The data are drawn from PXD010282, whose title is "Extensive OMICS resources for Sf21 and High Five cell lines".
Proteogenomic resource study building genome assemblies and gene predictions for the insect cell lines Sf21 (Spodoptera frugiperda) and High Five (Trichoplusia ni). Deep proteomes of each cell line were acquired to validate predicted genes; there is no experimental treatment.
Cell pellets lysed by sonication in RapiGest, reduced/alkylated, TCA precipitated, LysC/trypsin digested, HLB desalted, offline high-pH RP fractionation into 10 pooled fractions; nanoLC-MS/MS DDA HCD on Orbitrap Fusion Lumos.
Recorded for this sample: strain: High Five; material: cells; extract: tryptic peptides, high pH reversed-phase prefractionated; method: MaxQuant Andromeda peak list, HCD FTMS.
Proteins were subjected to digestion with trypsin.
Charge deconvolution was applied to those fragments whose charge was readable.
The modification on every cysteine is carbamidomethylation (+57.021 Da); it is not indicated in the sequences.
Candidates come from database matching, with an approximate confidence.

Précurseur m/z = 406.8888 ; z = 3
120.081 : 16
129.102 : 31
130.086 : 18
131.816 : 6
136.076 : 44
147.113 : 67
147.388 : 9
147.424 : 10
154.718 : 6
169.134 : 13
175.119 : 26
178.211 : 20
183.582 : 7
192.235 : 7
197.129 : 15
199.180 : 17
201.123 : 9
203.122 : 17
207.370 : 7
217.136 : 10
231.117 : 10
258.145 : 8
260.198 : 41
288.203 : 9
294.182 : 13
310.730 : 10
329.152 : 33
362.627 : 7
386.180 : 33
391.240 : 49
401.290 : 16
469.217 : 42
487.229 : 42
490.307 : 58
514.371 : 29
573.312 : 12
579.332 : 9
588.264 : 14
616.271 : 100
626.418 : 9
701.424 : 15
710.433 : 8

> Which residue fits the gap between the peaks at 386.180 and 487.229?
Spacing 101.049 -> threonine (T), residue mass 101.048.

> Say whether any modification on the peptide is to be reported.
No, nothing to report.

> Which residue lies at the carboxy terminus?
K, that is, lysine.

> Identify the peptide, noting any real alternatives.
RGDGTEIVMLK
P(correct): 99%
Not ruled out: none found

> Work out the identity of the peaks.
616.271: b6; 147.113: y1; 490.307: y4; 391.240: y3; 487.229: b5; 469.217: b5-18; 260.198: y2; 386.180: b4; 129.102: y1-18; 130.086: y1-17; 203.122: internal VM-28; 231.117: internal VM

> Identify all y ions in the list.
y1, y2, y3 and y4.

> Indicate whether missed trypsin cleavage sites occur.
1 altogether: after R1.